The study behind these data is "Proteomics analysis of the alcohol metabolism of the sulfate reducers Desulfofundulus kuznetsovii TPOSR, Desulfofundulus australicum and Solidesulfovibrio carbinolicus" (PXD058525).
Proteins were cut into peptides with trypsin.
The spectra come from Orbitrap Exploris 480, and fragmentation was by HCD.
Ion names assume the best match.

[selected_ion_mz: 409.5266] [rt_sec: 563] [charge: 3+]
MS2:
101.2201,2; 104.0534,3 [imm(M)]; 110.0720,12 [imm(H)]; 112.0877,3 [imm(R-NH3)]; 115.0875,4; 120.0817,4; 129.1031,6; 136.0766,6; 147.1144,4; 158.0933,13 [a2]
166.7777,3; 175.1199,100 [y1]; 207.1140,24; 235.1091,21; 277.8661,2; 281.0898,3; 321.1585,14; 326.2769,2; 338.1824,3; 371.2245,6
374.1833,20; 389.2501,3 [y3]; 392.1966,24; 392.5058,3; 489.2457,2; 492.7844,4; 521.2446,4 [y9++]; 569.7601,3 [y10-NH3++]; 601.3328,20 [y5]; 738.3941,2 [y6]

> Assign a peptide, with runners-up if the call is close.
ANGDMHPDTLR (high)

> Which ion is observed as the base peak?
For m/z 175.1199, the assignment is y1: the last residue (R), charge 1+.

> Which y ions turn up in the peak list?
y1, y3, y5, y6 and y9.